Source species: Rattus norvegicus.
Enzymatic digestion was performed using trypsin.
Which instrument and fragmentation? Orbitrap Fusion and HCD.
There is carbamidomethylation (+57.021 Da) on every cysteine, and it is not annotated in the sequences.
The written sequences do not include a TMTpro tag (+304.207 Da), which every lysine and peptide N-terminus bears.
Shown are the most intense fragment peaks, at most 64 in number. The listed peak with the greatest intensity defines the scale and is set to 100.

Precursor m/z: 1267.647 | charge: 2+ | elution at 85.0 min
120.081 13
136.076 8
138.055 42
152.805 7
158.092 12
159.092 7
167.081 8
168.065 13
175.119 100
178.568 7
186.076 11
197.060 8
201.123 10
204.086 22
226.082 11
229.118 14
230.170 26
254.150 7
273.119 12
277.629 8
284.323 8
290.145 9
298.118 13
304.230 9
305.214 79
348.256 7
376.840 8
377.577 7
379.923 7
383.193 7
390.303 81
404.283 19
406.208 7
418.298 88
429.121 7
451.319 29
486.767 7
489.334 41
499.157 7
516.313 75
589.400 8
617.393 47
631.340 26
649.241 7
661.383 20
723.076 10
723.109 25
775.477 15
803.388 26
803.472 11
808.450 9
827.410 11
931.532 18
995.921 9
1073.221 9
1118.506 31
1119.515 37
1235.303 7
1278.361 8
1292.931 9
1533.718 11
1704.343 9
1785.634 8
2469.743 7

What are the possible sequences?
IAQWQASVLDWEGDDILDR, high

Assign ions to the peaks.
175.119 y1, 290.145 y2, 516.313 y4, 631.340 y5, 803.388 y7, 1118.506 y9, 418.298 b1, 489.334 b2, 617.393 b3, 803.472 b4, 931.532 b5, 158.092 y1-NH3, 273.119 y2-NH3, 390.303 a1, 589.400 a3, 775.477 a4, 201.123 internal LD-CO, 229.118 internal LD, 159.092 immonium W, 305.214 tag ion, 1119.515 y9 isotope

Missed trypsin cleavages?
Missed sites: 0.